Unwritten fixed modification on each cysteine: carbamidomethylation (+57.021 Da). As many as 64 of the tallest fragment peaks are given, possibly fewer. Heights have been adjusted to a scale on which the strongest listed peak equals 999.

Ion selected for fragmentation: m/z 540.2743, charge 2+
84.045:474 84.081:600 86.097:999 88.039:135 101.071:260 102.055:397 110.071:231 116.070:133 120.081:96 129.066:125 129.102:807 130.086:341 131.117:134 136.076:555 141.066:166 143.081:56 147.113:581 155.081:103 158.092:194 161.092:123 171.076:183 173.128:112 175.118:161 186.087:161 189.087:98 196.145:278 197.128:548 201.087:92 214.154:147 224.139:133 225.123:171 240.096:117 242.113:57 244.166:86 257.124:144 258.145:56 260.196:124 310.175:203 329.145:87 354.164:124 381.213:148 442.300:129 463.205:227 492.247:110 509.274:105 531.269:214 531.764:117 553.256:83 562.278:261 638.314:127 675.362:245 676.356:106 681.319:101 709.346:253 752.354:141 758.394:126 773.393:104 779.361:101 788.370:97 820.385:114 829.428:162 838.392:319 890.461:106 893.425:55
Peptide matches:
1. QLEAEQAYK: secure
Calculated monoisotopic mass: 1078.5295 Da
Error: +4.2 ppm
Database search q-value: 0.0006
Neutral mass: 1078.534 Da
Order not shown by the fragments: Q1-L2
Fragment matches: imm E-H2O (84.045); imm K-NH3 (84.081); imm L/I (86.097); a1 (101.071); imm E (102.055); y1-H2O (129.102); y1-NH3 (130.086); imm Y (136.076); y1 (147.113); EA internal (201.087); a2 (214.154); b2-H2O (224.139); b2-NH3 (225.123); y2 (310.175); AEQ internal (329.145); b3-NH3 (354.164); y3 (381.213); y4-NH3 (492.247); y4 (509.274); prec-H2O++ (531.269); b5-H2O (553.256); y5 (638.314); b6-H2O (681.319); y6 (709.346); b7-H2O (752.354); y7-H2O (820.385); y7 (838.392)

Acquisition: The origin of the sample is Mytilus edulis. Sample details: material: digestive gland mitochondria; extract: phosphoprotein enrichment; treatment: hypoxia-reoxygenation (10 min anoxia, 15 min reoxygenation). Protease used: trypsin. What were the spectra measured on? Q Exactive.